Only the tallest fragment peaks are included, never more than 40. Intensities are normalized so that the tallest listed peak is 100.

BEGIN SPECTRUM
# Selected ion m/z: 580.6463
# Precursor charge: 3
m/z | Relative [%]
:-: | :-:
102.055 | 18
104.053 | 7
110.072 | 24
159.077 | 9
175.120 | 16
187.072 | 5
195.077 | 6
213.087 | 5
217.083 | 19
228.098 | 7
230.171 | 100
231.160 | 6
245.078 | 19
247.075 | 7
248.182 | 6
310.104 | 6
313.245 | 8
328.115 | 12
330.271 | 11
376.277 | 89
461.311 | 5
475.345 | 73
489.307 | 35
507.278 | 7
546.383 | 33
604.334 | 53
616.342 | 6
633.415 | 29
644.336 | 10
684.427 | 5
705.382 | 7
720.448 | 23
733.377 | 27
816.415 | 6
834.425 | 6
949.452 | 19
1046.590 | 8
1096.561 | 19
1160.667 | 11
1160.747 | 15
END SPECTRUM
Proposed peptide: K[TMT6plex]MDETDASSAVK[TMT6plex] (very high)
Chemical formula: C67[13C]8H128N16[15N]2O26S
Theoretical neutral mass: 1738.9177 Da
Error: -0.4 ppm
Explained intensity: 77%
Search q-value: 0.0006
Source protein: TAR DNA-binding protein 43 (TARDBP, Q13148)
Protein positions: 84-95
Protein's organism: Homo sapiens
Fragment matches: 102.055: Imm-E | 104.053: Imm-M | 159.077: internal AS | 187.072: internal DA | 217.083: internal TD | 230.171: cleaved tag | 245.078: internal DE | 247.075: internal MD | 330.271: a1 | 376.277: y1 | 461.311: a2 | 475.345: y2 | 489.307: b2 | 546.383: y3 | 604.334: b3 | 633.415: y4 | 705.382: a4 | 720.448: y5 | 733.377: b4 | 816.415: b5-18 | 834.425: b5 | 949.452: b6

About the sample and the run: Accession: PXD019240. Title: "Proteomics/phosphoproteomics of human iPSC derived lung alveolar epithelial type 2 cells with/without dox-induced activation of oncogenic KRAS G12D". The analysed material came from Homo sapiens. Sample details: strain: iPSC line with NKX2-1 GFP and SFTPC tdTomato reporters; material: iPSC-derived alveolar epithelial type 2 cells; genotype: doxycycline-inducible KRAS G12D in AAVS1; extract: whole proteome; tmt mix: doxycycline vs vehicle. Digestion protease: trypsin. The peptides were measured on Q Exactive HF-X. Fragment peaks have been charge-reduced to 1+ wherever their charge could be determined.